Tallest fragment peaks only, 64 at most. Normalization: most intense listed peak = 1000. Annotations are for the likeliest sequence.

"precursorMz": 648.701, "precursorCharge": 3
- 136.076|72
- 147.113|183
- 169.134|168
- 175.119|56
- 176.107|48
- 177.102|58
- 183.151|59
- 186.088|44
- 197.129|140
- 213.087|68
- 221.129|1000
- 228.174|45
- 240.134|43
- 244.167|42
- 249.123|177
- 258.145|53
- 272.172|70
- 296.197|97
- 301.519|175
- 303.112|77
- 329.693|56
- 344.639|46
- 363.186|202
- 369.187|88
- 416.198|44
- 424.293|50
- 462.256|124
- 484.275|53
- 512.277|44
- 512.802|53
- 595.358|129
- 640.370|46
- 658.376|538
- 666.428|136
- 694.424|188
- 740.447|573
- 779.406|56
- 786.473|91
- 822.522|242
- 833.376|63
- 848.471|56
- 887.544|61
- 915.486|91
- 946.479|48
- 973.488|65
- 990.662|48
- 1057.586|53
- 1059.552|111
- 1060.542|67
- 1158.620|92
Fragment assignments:
y_1 +K	147.113
y_3 +SE	363.186
y_4 +V	462.256
y_6 +PV	658.376
y_6++	329.693
y_7 +K	786.473
y_13++	740.447
b_2 +TF	249.123
b_7	833.376
b_8 +I	946.479
b_9 +L	1059.552
b_10 +V	1158.620
y_2-H2O	258.145
y_6-H2O	640.370
a_2	221.129
internal PV-CO	169.134
internal PV	197.129
internal DP	213.087
internal PVV	296.197
internal DPR	369.187
internal VKPV	424.293
internal PRDIL	595.358
internal PRDILV	694.424
Putative peptide: TFTDPRDILVKPVVSEK - almost certain, 99%
Chemical formula: C88H146N22O27
Explained intensity: 69%
Bonds covered: 10 of 16

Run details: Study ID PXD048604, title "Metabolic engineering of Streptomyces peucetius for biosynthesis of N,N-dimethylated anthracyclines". The material is from Streptomyces peucetius subsp. caesius. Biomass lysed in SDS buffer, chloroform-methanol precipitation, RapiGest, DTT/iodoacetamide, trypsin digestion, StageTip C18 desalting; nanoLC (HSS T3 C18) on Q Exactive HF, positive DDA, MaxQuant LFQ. Digestion: trypsin. Peptides were fragmented with HCD and the spectra were recorded on Q Exactive HF.